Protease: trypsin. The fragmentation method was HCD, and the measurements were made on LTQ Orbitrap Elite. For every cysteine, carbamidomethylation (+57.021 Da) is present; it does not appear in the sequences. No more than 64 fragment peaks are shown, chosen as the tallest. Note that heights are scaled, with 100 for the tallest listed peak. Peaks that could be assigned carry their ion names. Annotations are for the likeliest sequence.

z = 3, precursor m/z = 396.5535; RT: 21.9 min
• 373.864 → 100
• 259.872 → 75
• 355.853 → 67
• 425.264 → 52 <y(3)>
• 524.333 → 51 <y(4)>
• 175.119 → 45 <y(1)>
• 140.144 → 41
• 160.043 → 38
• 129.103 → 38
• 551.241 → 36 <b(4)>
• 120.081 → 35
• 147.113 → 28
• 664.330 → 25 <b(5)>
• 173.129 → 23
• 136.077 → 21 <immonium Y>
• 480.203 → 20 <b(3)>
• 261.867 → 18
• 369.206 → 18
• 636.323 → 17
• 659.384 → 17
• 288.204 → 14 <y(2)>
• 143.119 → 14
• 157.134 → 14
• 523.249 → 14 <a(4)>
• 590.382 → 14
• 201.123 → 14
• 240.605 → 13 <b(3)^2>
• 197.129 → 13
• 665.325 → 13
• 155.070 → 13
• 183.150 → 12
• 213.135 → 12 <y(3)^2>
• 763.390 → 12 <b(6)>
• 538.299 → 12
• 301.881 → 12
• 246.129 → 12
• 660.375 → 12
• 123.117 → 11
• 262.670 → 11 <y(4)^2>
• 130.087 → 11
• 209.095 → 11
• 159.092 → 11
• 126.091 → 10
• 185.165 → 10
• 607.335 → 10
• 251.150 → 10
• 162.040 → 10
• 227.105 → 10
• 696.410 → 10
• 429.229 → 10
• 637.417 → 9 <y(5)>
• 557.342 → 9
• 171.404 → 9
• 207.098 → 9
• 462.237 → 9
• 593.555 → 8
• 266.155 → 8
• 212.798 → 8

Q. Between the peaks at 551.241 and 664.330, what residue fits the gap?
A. The gap is 113.089, which matches leucine or isoleucine (L/I), residue mass 113.084.

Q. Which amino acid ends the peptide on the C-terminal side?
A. Residue: arginine (R).

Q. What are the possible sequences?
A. {"RYCAIVHLR": "confident, 99%"}

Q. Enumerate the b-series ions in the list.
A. b3, b4, b5 and b6.